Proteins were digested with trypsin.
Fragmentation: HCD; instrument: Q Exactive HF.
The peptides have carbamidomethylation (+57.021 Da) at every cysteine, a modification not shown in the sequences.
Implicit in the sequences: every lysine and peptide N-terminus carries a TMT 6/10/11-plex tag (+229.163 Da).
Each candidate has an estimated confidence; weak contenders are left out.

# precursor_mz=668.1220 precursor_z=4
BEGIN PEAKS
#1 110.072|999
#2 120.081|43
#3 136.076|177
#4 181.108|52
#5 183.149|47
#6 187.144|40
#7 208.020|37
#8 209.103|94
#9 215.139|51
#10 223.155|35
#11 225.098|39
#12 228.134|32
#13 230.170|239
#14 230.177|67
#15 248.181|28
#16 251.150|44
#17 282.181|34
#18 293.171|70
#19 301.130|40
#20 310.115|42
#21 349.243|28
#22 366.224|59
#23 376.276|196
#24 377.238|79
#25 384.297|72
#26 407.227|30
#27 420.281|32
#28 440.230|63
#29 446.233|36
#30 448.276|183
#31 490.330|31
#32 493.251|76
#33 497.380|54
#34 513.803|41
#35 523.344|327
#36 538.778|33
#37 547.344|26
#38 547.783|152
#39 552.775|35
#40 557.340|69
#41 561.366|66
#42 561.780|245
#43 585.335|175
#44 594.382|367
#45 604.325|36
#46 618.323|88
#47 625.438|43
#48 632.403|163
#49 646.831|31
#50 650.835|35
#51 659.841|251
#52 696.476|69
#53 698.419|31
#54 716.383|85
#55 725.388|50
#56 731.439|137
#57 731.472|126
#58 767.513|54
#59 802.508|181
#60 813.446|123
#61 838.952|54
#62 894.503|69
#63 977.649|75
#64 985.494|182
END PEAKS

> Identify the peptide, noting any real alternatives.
{"FAHIDGDHLTLLNVYHAFK": 0.99}

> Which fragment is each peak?
376.276 -> y1 +K | 523.344 -> y2 +F | 594.382 -> y3 +A | 731.439 -> y4 +H | 366.224 -> y4++ | 894.503 -> y5 +Y | 377.238 -> b1 +F | 448.276 -> b2 +A | 585.335 -> b3 +H | 293.171 -> b3++ | 698.419 -> b4 +I | 813.446 -> b5 +D | 407.227 -> b5++ | 985.494 -> b7 +GD | 493.251 -> b7++ | 561.780 -> b8++ +H | 618.323 -> b9++ +L | 446.233 -> b10+++ +T | 725.388 -> b11++ +L | 838.952 -> b13++ +LN | 716.383 -> b17+++ | 552.775 -> b8-H2O++ | 659.841 -> b10-H2O++ | 349.243 -> a1 | 420.281 -> a2 | 557.340 -> a3 | 181.108 -> int. AH-CO | 187.144 -> int. LT-CO | 209.103 -> int. AH | 215.139 -> int. LT | 223.155 -> int. HI-CO | 228.134 -> int. LN | 251.150 -> int. HI | 301.130 -> int. YH | 310.115 -> int. GDH | 110.072 -> Imm-H | 120.081 -> Imm-F | 136.076 -> Imm-Y | 230.170 -> tag ion

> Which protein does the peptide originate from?
ATP-dependent RNA helicase DHX15 (DHX15, O43143), residues 617 to 635.